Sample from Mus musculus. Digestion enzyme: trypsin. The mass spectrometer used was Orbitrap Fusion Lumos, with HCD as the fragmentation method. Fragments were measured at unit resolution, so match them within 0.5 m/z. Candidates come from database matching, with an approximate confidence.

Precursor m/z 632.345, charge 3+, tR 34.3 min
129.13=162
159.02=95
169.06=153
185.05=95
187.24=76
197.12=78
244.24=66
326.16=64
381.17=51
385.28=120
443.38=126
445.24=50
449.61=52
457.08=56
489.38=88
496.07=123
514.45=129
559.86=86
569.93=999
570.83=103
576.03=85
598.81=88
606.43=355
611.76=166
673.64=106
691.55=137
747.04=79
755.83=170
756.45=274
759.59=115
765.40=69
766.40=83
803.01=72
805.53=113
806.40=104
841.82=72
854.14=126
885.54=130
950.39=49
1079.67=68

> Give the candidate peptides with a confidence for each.
1) TSPVEGLPGTAPDLEKRK, probability 99%

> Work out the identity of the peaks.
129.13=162 [y1-H2O+]
159.02=95 [n/a]
169.06=153 [n/a]
185.05=95 [n/a]
187.24=76 [n/a]
197.12=78 [n/a]
244.24=66 [n/a]
326.16=64 [n/a]
381.17=51 [n/a]
385.28=120 [b4+]
443.38=126 [y7++]
445.24=50 [n/a]
449.61=52 [n/a]
457.08=56 [n/a]
489.38=88 [n/a]
496.07=123 [n/a]
514.45=129 [b5+]
559.86=86 [n/a]
569.93=999 [y16+++]
570.83=103 [n/a]
576.03=85 [n/a]
598.81=88 [y17+++]
606.43=355 [y11++]
611.76=166 [b13++]
673.64=106 [y5+]
691.55=137 [y13++]
747.04=79 [y14-H2O++]
755.83=170 [y14++]
756.45=274 [n/a]
759.59=115 [n/a]
765.40=69 [n/a]
766.40=83 [n/a]
803.01=72 [n/a]
805.53=113 [y15++]
806.40=104 [n/a]
841.82=72 [n/a]
854.14=126 [y16++]
885.54=130 [y7+]
950.39=49 [n/a]
1079.67=68 [n/a]

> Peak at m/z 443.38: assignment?
The ion at m/z 443.38 is y7++, corresponding to the last 7 residues (PDLEKRK), charge 2+.

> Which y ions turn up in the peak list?
y5, y7, y11, y13, y14, y15, y16 and y17.

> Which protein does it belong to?
Plasma membrane calcium-transporting ATPase 2 (Atp2b2, Q9R0K7), residues 62 to 79.